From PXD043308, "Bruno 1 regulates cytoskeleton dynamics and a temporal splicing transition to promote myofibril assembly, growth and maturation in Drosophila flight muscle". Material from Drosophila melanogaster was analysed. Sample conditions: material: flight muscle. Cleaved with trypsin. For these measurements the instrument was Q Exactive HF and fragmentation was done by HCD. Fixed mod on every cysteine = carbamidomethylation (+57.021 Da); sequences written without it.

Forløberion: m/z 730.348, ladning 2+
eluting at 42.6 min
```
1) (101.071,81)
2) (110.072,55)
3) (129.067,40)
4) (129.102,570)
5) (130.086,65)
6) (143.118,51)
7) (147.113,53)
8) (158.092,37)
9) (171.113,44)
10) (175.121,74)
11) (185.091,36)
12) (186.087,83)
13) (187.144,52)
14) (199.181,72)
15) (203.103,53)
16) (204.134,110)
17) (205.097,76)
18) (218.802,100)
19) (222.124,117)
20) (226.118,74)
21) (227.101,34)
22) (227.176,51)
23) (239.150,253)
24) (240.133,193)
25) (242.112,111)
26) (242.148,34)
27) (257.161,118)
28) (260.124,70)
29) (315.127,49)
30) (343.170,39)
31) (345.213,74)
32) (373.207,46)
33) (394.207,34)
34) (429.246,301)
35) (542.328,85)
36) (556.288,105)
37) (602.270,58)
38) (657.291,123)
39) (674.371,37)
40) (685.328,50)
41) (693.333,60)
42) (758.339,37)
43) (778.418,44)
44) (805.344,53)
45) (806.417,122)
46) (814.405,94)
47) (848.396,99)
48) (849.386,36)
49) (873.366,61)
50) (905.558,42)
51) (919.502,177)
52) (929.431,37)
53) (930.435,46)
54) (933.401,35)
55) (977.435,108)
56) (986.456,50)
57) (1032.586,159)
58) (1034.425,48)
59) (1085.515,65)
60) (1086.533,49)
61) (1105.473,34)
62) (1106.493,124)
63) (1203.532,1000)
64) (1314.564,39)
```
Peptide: KQPEEYEAFYR
Match confidence: very high
PTMs: none; Molecular formula: C67H94N16O21; Intensity explained: 38%; Bond coverage: 6 of 10; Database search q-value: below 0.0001; Measured neutral mass: 1458.681 Da
Peak labels: 101.071 (Imm-Q), 158.092 (y1-NH3), 175.121 (y1), 239.150 (b2-H2O), 240.133 (b2-NH3), 257.161 (b2), 343.170 (y5++), 556.288 (y4), 602.270 (y9++), 657.291 (y10-H2O++), 685.328 (y5), 758.339 (b6-NH3), 848.396 (y6), 977.435 (y7), 1203.532 (y9), 1314.564 (y10-NH3)
Apparently also in the isolation window: LGQQEHLILPQGK (2+), giving 147.113 (y1), 171.113 (b2), 204.134 (y2), 429.246 (y4), 542.328 (y5), 693.333 (b6), 806.417 (b7), 905.558 (y8), 919.502 (b8), 1032.586 (b9)